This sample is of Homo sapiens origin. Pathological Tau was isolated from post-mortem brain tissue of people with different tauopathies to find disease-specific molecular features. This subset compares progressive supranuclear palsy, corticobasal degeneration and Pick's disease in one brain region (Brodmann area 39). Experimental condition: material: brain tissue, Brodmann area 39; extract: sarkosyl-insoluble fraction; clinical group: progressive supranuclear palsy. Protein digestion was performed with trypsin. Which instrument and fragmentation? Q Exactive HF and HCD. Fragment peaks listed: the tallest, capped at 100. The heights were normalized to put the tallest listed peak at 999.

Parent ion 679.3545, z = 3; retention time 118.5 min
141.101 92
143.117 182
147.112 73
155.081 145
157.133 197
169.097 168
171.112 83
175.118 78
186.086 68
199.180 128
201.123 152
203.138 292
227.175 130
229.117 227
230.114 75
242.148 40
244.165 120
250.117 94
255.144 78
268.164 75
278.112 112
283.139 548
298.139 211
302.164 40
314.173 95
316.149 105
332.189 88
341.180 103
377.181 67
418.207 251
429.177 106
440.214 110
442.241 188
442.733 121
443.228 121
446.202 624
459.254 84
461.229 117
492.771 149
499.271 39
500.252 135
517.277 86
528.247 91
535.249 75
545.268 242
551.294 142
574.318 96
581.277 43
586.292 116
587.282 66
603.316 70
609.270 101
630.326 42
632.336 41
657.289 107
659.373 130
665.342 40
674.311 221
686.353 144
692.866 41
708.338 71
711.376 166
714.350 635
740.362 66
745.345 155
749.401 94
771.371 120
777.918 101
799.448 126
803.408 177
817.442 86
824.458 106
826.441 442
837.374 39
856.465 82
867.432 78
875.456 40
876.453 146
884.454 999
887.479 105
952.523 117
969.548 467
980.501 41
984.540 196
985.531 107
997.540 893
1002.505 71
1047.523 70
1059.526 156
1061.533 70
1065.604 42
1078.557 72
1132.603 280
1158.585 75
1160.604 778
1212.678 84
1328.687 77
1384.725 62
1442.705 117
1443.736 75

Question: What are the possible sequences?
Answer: {"GRLDSGQLGLYPANYVEAI": "high, 98%"}

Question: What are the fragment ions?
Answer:
- 203.138: y(2)
- 283.139: internal PAN
- 298.139: internal LDS-H2O
- 314.173: y(3)-H2O
- 316.149: internal LDS
- 377.181: internal NYV
- 442.241: b(4)
- 442.733: b(9)²⁺
- 446.202: internal YPAN
- 499.271: b(10)²⁺
- 545.268: internal PANYV
- 586.292: b(6)
- 674.311: internal PANYVE
- 686.353: a(7)
- 714.350: b(7)
- 803.408: b(15)²⁺
- 856.465: a(9)
- 867.432: b(9)-NH3
- 876.453: y(8)
- 884.454: b(9)
- 969.548: a(10)
- 980.501: b(10)-NH3
- 997.540: b(10)
- 1132.603: a(11)
- 1160.604: b(11)
- 1328.687: b(13)

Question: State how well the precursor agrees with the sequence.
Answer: The error is +2.1 ppm relative to the theoretical m/z of 679.3531.